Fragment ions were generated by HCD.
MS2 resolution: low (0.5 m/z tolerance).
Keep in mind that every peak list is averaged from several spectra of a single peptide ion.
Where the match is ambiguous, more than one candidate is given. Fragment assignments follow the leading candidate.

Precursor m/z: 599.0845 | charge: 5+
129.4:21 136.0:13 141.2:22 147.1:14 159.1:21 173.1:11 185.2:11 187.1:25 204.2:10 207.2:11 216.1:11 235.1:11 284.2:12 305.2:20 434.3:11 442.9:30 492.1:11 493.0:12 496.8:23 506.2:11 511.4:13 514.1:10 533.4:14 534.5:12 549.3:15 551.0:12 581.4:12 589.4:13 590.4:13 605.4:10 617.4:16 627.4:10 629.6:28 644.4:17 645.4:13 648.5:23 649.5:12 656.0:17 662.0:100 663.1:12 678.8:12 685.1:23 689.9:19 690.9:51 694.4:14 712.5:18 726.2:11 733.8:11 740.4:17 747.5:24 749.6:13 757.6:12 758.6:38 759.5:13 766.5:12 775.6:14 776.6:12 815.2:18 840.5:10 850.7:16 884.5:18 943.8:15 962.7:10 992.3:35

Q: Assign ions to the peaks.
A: 147.1 y1 +K, 204.2 y2 +G, 305.2 y3 +T, 434.3 y4 +E, 533.4 y5 +V, 648.5 y6 +D, 747.5 y7 +V, 884.5 y8 +H, 442.9 y8++, 511.4 y9++ +H, 689.9 y13++, 758.6 y14++ +H, 850.7 y16++ +AL, 992.3 y19++ +PGE, 662.0 y19+++, 690.9 y20+++ +S, 187.1 b2 +GE, 549.3 b5 +TNM[Oxidation], 159.1 a2, 815.2 y15++ or y23+++, 649.5 y6 M+1

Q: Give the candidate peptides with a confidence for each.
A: GETNM[Oxidation]LLM[Oxidation]SPGEALHSNGVHHVDVETGK
P(correct): 99%

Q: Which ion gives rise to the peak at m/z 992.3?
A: The signal at m/z 992.3 corresponds to y19++, namely the last 19 residues (PGEALHSNGVHHVDVETGK), charge 2+.

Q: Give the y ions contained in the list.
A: y1, y2, y3, y4, y5, y6, y7, y8, y9, y13, y14, y16, y19 and y20.

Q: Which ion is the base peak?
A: The peak at m/z 662.0 belongs to y19+++, i.e. the last 19 residues (PGEALHSNGVHHVDVETGK), charge 3+.

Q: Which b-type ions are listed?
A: b2 and b5.